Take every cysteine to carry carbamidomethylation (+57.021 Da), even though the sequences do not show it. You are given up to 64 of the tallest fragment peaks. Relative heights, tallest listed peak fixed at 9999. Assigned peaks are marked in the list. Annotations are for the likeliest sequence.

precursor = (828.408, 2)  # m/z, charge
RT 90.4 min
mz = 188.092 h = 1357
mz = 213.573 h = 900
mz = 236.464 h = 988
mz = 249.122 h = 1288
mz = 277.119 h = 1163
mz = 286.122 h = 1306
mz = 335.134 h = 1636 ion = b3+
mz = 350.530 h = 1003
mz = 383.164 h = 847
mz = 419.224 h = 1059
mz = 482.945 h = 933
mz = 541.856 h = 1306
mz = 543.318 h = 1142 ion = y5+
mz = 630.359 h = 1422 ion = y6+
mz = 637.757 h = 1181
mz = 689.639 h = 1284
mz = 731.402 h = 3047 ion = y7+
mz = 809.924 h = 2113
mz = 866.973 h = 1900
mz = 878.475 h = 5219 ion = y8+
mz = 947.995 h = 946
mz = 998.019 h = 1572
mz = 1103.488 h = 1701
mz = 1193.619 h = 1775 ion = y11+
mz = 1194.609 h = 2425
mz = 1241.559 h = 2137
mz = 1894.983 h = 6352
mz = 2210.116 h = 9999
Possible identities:
1. NGYQDSLFTSPTVAR - 0.90
Elemental formula: C72H110N20O25 | Calculated monoisotopic mass: 1654.7951 Da | Matched intensity: 25% | Backbone bonds with an ion: 6 of 14 | Neutral mass: 1654.801 Da | Order taken from the database: N1-Y3, D5-L7, P11-R15

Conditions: Sample origin: Salmonella enterica subsp. enterica serovar Typhimurium str. 14028S. Sample details: strain: 14028s (NCTC 12023); genotype: wild type; material: whole cell lysate; treatment: growth temperature 20 °C; medium: LB medium. Peptides were generated by digestion with trypsin. Spectrometer: Q Exactive.